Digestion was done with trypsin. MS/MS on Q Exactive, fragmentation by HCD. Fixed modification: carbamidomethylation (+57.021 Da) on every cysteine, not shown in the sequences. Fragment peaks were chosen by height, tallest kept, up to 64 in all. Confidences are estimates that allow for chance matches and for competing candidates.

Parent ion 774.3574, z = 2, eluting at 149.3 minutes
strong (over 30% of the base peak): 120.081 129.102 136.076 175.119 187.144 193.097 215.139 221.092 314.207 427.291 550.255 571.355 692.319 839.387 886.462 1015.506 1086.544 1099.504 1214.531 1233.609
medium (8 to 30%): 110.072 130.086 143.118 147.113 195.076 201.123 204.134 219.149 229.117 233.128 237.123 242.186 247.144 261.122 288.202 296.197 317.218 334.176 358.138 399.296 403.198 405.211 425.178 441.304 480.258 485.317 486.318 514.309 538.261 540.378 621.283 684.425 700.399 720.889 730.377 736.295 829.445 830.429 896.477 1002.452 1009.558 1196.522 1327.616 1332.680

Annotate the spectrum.
ion	m/z
Imm-F	120.081
Imm-Y	136.076
y1	175.119
a2	193.097
b2	221.092
b3	334.176
y3	405.211
y9^2+	550.255
y5	621.283
y6	692.319
y7	839.387
y8	1002.452
y9	1099.504
y10-H2O	1196.522
y10	1214.531
y11	1327.616

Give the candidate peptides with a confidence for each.
GYIS(+27.99)PYFATDTER (90%)

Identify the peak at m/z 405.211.
What appears at m/z 405.211 is y3, namely the last 3 residues (TER), charge 1+.

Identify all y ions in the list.
y1, y3, y5, y6, y7, y8, y9, y10 and y11.

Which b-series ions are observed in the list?
b2 and b3.